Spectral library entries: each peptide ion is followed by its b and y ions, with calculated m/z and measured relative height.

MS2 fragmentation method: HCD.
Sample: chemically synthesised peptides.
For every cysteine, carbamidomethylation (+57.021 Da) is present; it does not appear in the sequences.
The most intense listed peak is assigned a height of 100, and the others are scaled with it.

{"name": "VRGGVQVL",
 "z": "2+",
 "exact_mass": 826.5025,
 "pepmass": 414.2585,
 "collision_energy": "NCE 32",
 "mass_to_charge": [132.102, 231.170, 235.148, 256.177, 299.177, 370.220, 469.288, 597.347, 696.415],
 "i": [24, 11, 2, 3, 4, 6, 43, 100, 14],
 "ion": ["y1", "y2", "b5++", "b2", "b6++", "b4", "b5", "b6", "b7"]}

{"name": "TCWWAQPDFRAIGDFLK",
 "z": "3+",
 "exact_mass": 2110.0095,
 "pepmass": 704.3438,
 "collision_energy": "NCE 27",
 "mass_to_charge": [147.113, 260.197, 262.086, 407.265, 448.165, 533.806, 579.314, 591.319, 634.244, 639.846, 703.875, 705.281, 739.394, 763.435, 832.433, 833.340, 925.473, 1005.488, 1066.604, 1278.684, 1477.780],
 "i": [6, 3, 59, 7, 15, 16, 3, 3, 4, 32, 14, 3, 60, 1, 80, 2, 100, 2, 2, 10, 2],
 "ion": ["y1", "y2", "b2", "y3", "b3", "y9++", "y5", "y10++", "b4", "y11++", "y12++", "b5", "y13++", "y7", "y14++", "b6", "y15++", "y16++", "y9", "y11", "y13"]}

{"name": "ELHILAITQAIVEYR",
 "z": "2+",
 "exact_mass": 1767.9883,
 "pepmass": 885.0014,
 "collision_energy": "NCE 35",
 "mass_to_charge": [175.119, 338.182, 380.193, 467.225, 493.277, 566.293, 606.361, 677.398, 679.377, 750.414, 763.938, 790.482, 878.473, 979.521, 1090.625, 1092.605, 1163.642, 1276.726, 1389.810, 1526.869],
 "i": [8, 16, 100, 3, 27, 4, 11, 11, 3, 5, 4, 3, 6, 25, 1, 22, 43, 56, 21, 1],
 "ion": ["y1", "y2", "b3", "y3", "b4", "y4", "b5", "b6", "y5", "y6", "y13++", "b7", "y7", "y8", "b10", "y9", "y10", "y11", "y12", "y13"]}

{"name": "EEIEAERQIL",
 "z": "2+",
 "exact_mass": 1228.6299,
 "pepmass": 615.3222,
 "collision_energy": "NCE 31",
 "mass_to_charge": [132.102, 245.186, 259.092, 529.346, 658.388, 729.425, 857.400, 858.468, 971.552, 985.458],
 "i": [15, 5, 59, 12, 25, 72, 8, 100, 49, 23],
 "ion": ["y1", "y2", "b2", "y4", "y5", "y6", "b7", "y7", "y8", "b8"]}